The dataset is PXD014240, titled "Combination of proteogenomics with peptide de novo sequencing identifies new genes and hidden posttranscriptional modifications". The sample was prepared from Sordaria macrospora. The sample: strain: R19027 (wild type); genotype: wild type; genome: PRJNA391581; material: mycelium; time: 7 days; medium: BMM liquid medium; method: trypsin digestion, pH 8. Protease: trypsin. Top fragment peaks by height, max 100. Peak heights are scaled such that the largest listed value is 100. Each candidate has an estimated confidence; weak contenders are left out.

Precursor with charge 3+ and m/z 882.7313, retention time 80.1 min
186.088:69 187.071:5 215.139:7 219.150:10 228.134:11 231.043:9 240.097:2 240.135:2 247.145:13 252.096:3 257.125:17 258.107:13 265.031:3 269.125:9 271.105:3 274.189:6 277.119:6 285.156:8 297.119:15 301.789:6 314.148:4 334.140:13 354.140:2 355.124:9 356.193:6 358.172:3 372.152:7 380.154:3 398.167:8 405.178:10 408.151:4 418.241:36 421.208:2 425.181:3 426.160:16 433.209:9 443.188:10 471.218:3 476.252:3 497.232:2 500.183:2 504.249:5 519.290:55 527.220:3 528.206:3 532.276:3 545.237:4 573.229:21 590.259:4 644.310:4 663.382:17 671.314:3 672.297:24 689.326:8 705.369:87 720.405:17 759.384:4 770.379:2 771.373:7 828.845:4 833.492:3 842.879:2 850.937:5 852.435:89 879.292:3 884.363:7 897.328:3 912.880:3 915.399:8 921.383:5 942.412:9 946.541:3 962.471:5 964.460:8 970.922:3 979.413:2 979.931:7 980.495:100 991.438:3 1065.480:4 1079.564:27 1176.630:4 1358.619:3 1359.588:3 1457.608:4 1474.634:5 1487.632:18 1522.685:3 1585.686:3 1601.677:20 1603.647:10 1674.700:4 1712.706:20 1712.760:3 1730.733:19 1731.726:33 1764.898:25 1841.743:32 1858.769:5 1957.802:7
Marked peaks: y2+ (274.189); y4+ (418.241); y5+ (519.290); y6+ (705.369); y7+ (852.435); y8+ (980.495); y9+ (1079.564); y10+ (1487.632); y13+ (1730.733); y14+ (1858.769); b2+ (186.088); b3+ (257.125); b4+ (314.148); b5+ (443.188); b6+ (590.259); b7+ (689.326); y12-NH3++ (828.845); y13-H2O+ (1712.706); y14-NH3+ (1841.743); y14-NH3++ (921.383); y15-NH3++ (970.922); b3-NH3+ (240.097); b4-NH3+ (297.119); b5-H2O+ (425.181); b5-NH3+ (426.160); b6-NH3+ (573.229); b7-H2O+ (671.314); b7-NH3+ (672.297); b8-H2O+ (770.379); b8-NH3+ (771.373); GE internal (187.071); FV-CO internal (219.150); VQ internal (228.134); FV internal (247.145); AGE internal (258.107); EF internal (277.119); VQG internal (285.156); GEF internal (334.140); VQGA internal (356.193); NAGE internal (372.152); AGEF internal (405.178); GEFV internal (433.209); y13+ 13C (1731.726)
Proposed peptide: ANAGEFVVQGADC[+305.0682]VQFWTGSVR
Match confidence: good, 90%
Intensity explained: 73% | Bond coverage: 16 of 21 | Protein: Uncharacterized protein (SMACR_05066, A0A8S8ZZA4) | Organism: Sordaria macrospora | Observed mass: 2645.172 Da